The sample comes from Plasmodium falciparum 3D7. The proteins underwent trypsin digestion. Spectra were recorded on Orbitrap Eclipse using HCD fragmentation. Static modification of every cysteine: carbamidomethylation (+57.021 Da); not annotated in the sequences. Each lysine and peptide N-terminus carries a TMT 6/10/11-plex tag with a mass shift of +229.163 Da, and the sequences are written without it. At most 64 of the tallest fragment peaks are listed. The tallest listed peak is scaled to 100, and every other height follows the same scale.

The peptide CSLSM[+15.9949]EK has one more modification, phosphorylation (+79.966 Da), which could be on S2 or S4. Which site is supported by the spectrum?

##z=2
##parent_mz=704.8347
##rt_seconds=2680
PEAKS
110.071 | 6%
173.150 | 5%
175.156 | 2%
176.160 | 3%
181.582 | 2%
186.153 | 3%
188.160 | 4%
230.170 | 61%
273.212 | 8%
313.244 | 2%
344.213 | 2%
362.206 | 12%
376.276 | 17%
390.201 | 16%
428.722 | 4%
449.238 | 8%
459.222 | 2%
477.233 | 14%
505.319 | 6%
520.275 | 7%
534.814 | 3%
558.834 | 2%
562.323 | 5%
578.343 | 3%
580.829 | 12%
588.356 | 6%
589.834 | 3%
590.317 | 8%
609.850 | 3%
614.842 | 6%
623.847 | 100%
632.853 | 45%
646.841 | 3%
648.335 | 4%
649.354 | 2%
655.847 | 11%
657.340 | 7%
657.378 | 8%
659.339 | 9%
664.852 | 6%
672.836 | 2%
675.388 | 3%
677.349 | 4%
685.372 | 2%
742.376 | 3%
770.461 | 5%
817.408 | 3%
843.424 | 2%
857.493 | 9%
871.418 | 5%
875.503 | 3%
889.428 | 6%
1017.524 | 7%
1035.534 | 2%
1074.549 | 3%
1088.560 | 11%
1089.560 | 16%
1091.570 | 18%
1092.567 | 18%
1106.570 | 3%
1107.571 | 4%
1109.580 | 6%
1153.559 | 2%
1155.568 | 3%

S4, not S2, is consistent with b2 at 477.233 and b3 at 590.317. The modification is on S4: CSLS[+79.9663]M[+15.9949]EK.

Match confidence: secure, 99%
Matched peaks: tag ion (230.170) | a1 (362.206) | y1 (376.276) | b1 (390.201) | a2 (449.238) | b2-H2O (459.222) | b2 (477.233) | y2 (505.319) | a3 (562.323) | y3-CH4SO (588.356) | b3 (590.317) | prec-H3PO4(2+) (655.847) | b4-H3PO4 (659.339) | prec-CH4SO(2+) (672.836)